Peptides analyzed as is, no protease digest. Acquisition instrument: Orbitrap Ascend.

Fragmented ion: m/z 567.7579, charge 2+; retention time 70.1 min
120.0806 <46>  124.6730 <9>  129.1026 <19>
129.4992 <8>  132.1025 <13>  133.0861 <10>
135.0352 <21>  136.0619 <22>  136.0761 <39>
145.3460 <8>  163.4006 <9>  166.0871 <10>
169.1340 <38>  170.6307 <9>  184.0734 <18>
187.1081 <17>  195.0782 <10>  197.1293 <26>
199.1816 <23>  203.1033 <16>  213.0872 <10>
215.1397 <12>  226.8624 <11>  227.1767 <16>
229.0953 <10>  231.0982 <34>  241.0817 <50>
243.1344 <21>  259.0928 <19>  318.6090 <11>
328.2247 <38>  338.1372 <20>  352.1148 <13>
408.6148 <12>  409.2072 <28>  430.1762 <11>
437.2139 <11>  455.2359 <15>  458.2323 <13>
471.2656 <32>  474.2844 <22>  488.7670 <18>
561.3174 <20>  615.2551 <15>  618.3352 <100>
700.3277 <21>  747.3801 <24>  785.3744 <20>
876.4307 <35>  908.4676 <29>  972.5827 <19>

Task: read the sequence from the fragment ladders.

The precursor, m/z 567.7579 with charge state 2+, has neutral mass 1133.501 Da.

y ladder as read from the C-terminus, with water plus a proton (19.018) as the base:
y1 132.1025: +113.0847 = L/I
y3 474.2844: +342.1819 = a gap (could be R + W, in either order)
y4 561.3174: +87.0330 = S
y5 618.3352: +57.0178 = G
y6 747.3801: +129.0449 = E
y7 876.4307: +129.0506 = E
Last y ion to whole peptide (MH+): 258.08 = possibly E + E

The steps fix <gap 258.08>EEGS<gap 342.1819>L, where a mass stands for residues that they leave open. I and L are not distinguished.

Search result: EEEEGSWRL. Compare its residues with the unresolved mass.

EE accounts for the 258.08 gap (calc. 258.085).
WR accounts for the 342.1819 gap (calc. 342.180).
Calculated mass 1133.499 Da; observed 1133.501 Da.

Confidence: 99%
Annotation: 132.1025 is y1 | 474.2844 is y3 | 561.3174 is y4 | 618.3352 is y5 | 747.3801 is y6 | 876.4307 is y7 | 259.0928 is b2 | 241.0817 is b2-H2O | 231.0982 is a2